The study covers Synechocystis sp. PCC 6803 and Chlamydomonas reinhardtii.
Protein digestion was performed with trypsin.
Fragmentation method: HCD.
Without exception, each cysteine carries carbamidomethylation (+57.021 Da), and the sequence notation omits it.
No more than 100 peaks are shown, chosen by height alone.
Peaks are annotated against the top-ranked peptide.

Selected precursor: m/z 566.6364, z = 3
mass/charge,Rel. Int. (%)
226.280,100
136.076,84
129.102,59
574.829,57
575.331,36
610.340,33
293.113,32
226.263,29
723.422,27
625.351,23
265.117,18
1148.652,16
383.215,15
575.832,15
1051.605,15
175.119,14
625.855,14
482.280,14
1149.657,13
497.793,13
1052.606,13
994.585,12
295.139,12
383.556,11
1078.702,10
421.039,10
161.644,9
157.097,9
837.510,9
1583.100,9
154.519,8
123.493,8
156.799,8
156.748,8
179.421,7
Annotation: y1 +R = 175.119, y3 +AH = 383.215, y4 +V = 482.280, y5 +Q = 610.340, y6 +L = 723.422, y9 +GTI = 994.585, y9++ = 497.793, y10 +G = 1051.605, y11 +P = 1148.652, y11++ = 574.829, y12++ +T = 625.351, b2 +GV = 157.097, a2 = 129.102, internal-YE-CO = 265.117, internal-YE = 293.113, Imm-Y = 136.076, y11++ isotope = 575.331, y11++ 2nd isotope = 575.832, y12++ isotope = 625.855, y10 isotope = 1052.606, y11 isotope = 1149.657
Rank 1: GVYETPGGTILQVAHR [almost certain]
Calculated monoisotopic mass: 1696.8897 Da
Error: -1.4 ppm
Backbone bonds with an ion: 10 of 15
Protein match: argininosuccinate synthase (CHLRE_09g416050v5, A8J506)
Location: 310-325
Neutral mass: 1696.887 Da
Order not shown by the fragments: G1-V2, Y3-E4, G8-I10, A14-H15